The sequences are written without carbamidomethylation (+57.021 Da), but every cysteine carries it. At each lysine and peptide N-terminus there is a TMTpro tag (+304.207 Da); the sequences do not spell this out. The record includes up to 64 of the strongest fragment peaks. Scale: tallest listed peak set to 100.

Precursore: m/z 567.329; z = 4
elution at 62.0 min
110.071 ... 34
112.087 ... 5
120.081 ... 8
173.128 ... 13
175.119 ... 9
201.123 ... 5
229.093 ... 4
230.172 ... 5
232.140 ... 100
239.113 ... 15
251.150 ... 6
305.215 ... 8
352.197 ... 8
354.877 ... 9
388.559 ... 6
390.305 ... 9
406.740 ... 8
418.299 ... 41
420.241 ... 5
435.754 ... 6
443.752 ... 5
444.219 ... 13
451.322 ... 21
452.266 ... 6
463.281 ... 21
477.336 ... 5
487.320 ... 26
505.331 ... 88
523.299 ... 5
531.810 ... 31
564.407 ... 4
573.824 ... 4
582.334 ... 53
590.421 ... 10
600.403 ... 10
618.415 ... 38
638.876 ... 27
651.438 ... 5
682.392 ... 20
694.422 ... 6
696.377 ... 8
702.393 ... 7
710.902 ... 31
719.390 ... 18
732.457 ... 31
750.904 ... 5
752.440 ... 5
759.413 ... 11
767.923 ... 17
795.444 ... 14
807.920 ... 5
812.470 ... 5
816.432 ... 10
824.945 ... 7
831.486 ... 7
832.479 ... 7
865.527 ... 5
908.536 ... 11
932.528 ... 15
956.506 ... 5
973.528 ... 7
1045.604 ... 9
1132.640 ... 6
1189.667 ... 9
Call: LSLNNGSITHLVIRPN[+0.9840]GR, probability 0.99
Elemental formula: C92[13C]7H169N29[15N]2O29; Calculated mass: 2265.2878 Da; Explained intensity: 83%; Bond coverage: 14 of 17; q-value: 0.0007; Protein match: Serine/threonine-protein phosphatase PGAM5, mitochondrial (PGAM5, Q96HS1); Protein positions: 252-269; Protein's organism: Homo sapiens; Observed mass: 2265.287 Da; Residues the ladder does not order: V12-R14, P15-N16
Marked peaks: imm H (110.071); imm R-NH3 (112.087); int. SL-CO (173.128); y1 (175.119); int. SL (201.123); int. NN (229.093); y2 (232.140); int. TH (239.113); int. HL (251.150); whole tag (305.215); int. ITH (352.197); y9^3+ (354.877); y10^3+ (388.559); a1 (390.305); y7^2+ (406.740); b1 (418.299); y4 (444.219); y8^2+ (463.281); a2 (477.336); b2-H2O (487.320); b2 (505.331); y9-NH3^2+ (523.299); y9^2+ (531.810); y10-NH3^2+ (573.824); y10^2+ (582.334); a3 (590.421); b3-H2O (600.403); b3 (618.415); y11^2+ (638.876); y12^2+ (682.392); y6-NH3 (696.377); y13-NH3^2+ (702.393); y13^2+ (710.902); b4 (732.457); y14-NH3^2+ (759.413); y14^2+ (767.923); y7-NH3 (795.444); y7 (812.470); y15-NH3^2+ (816.432); y15^2+ (824.945); y8-NH3 (908.536); b7-NH3 (973.528)

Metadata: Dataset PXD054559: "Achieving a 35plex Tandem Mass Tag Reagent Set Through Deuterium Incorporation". The analysed material came from Homo sapiens. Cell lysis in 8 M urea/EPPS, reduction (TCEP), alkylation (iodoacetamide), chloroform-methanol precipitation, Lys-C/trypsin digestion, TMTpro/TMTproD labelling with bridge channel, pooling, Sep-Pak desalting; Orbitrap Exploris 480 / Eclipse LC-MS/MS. The sample: material: cells. Proteins were subjected to digestion with trypsin. Fragmentation was done with HCD.